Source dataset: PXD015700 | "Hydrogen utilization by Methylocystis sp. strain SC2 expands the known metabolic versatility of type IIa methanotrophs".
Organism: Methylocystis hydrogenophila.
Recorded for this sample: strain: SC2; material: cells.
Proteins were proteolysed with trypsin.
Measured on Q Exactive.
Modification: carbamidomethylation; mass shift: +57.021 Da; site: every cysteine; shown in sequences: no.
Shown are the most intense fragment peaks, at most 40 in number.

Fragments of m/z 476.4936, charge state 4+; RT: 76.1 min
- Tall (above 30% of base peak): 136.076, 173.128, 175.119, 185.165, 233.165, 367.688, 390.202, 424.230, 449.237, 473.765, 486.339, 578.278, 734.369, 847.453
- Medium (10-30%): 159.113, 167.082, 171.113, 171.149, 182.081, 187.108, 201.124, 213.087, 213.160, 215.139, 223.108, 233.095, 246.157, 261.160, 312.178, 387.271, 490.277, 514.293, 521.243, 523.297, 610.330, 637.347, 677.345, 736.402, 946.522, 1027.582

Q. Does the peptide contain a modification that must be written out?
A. No modifications to list.

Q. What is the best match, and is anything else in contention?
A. FIEMYSSVVLGVEHHR, 99%

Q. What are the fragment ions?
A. Y immonium (136.076), internal SV-28 (159.113), internal LG (171.113), y1 (175.119), internal VL-28 (185.165), internal SV (187.108), internal VL (213.160), a2 (233.165), b2 (261.160), y2 (312.178), y6(2+) (367.688), b3 (390.202), y7(2+) (424.230), y3 (449.237), y8(2+) (473.765), y9-18(2+) (514.293), b4 (521.243), y9(2+) (523.297), y4 (578.278), y11(2+) (610.330), y5 (677.345), y6 (734.369), y7 (847.453), y8 (946.522), y9-18 (1027.582)

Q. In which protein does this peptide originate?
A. Pyruvate, phosphate dikinase (EHO51_12050, A0A3G8M9L3, Methylocystis rosea), residues 140 to 155.

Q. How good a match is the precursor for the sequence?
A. m/z (calc) = 476.4937; error = -0.3 ppm.

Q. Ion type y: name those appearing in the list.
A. y1, y2, y3, y4, y5, y6, y7, y8, y9 and y11.